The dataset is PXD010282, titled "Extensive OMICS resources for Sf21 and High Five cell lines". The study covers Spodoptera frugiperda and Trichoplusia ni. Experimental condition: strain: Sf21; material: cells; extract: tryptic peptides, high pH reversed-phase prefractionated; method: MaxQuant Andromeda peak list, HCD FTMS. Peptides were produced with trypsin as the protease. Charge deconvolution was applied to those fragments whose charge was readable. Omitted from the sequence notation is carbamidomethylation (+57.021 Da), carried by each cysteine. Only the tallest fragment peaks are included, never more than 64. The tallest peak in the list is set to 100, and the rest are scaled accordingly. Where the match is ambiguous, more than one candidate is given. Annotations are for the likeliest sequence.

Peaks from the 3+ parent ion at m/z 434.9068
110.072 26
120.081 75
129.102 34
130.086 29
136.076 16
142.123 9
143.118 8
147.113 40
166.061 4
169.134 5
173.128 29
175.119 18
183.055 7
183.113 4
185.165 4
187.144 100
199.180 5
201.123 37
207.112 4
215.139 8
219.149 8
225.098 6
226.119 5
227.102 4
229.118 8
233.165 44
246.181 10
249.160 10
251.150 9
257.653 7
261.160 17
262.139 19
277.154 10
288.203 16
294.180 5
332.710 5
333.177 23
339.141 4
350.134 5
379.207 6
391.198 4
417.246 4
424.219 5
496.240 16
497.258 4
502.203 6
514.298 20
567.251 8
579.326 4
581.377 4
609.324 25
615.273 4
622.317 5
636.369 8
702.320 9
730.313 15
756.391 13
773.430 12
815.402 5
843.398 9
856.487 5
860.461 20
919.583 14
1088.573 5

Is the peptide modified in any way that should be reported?
None.

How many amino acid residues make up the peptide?
11 residues.

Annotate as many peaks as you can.
147.113: y1 +K, 246.181: y2 +V, 636.369: y5 +NYL, 773.430: y6 +H, 860.461: y7 +S, 1088.573: y9 +DL, 215.139: b2 +TI, 391.198: b7^2, 129.102: y1-H2O, 130.086: y1-NH3, 187.144: a2, 339.141: int(SHN), 502.203: int(SHNY), 110.072: Imm-H, 136.076: Imm-Y

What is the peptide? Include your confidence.
TIDLSHNYLVK, firm

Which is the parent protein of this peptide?
SFRICE_018658 (SFRICE_018658, A0A2H1WDY9, Spodoptera frugiperda), residues 993 to 1003.

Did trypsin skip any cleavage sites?
Count: 0.

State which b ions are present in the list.
b2 and b7.